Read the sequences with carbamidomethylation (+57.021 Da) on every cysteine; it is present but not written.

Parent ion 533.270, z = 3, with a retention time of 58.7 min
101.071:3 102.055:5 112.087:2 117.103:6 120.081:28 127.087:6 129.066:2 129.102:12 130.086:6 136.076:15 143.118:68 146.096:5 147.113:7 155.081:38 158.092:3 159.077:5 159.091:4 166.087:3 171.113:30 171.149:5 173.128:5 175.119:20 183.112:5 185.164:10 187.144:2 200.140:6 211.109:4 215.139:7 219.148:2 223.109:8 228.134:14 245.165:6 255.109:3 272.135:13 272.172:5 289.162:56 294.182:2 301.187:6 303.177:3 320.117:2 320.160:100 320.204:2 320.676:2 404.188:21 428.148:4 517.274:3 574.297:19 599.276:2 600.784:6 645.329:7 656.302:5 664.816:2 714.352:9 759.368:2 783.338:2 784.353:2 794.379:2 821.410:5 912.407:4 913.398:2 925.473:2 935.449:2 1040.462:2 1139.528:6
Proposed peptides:
  AVVQVFEGTAGIDNR, carrying a sodium ion in place of a proton (+21.982 Da) at an undetermined site (0.90)
Organism: Phaeodactylum tricornutum
Annotated peaks: 143.118 = a2+, 289.162 = y2+, 171.113 = b2+, 120.081 = Imm-F, 404.188 = y3+, 175.119 = y1+, 574.297 = y5+, 228.134 = int. VQ, 272.135 = y2-NH3+, 714.352 = y13++, 645.329 = y6+, 200.140 = int. VQ-CO, 600.784 = y11++, 656.302 = y12-NH3++, 159.077 = int. GT, 158.092 = y1-NH3+, 101.071 = Imm-Q, 517.274 = y4+, 664.816 = y12++, 112.087 = Imm-R-NH3, 129.066 = int. AG, 935.449 = b9-H2O+

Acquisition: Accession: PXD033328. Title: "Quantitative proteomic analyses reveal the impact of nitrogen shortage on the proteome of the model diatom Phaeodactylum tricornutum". Organism(s): Phaeodactylum tricornutum. The sample: strain: Pt1 CCMP2561; material: cells; time: 7 days. Digested with trypsin. Recorded with HCD fragmentation (instrument: Q Exactive HF).